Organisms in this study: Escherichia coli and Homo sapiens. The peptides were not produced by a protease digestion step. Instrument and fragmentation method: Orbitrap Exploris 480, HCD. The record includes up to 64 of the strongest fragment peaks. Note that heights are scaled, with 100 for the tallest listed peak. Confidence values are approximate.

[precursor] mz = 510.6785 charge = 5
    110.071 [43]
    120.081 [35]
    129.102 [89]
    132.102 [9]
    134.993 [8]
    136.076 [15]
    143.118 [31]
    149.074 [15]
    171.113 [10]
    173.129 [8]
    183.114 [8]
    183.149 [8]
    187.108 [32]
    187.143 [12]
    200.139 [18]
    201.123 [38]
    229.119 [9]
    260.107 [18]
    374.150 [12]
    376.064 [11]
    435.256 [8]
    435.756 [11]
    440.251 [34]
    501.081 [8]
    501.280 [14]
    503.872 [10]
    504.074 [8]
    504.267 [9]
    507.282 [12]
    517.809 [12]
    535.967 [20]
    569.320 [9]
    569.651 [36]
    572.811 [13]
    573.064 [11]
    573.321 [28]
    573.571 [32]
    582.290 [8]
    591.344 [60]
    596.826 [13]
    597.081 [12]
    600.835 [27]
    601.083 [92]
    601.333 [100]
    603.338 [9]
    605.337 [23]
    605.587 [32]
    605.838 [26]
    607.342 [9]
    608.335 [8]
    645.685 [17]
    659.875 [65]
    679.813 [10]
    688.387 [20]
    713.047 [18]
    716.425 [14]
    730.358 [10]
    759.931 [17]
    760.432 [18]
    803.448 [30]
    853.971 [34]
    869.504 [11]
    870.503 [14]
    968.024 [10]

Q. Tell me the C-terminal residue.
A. Leucine or isoleucine [L/I].

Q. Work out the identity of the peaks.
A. 132.10 = y1 | 517.81 = y8 2+ | 591.34 = y9 2+ | 659.88 = y10 2+ | 440.25 = y10 3+ | 759.93 = y12 2+ | 803.45 = y13 2+ | 535.97 = y13 3+ | 853.97 = y14 2+ | 569.65 = y14 3+ | 607.34 = y15 3+ | 968.02 = y16 2+ | 645.69 = y16 3+ | 688.39 = y17 3+ | 260.11 = b2 | 374.15 = b3 | 730.36 = b6 | 200.14 = y3-NH3 2+ | 110.07 = H immonium | 120.08 = F immonium | 136.08 = Y immonium | 760.43 = y12 2+ 13C

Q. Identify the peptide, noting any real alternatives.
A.
- MQNIKDITSSIHFEAYRVKRL (very strong, 99%)

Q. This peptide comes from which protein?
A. Septin-9 (SEPTIN9, Q9UHD8, Homo sapiens), residues 545 to 565.

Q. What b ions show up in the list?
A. b2, b3 and b6.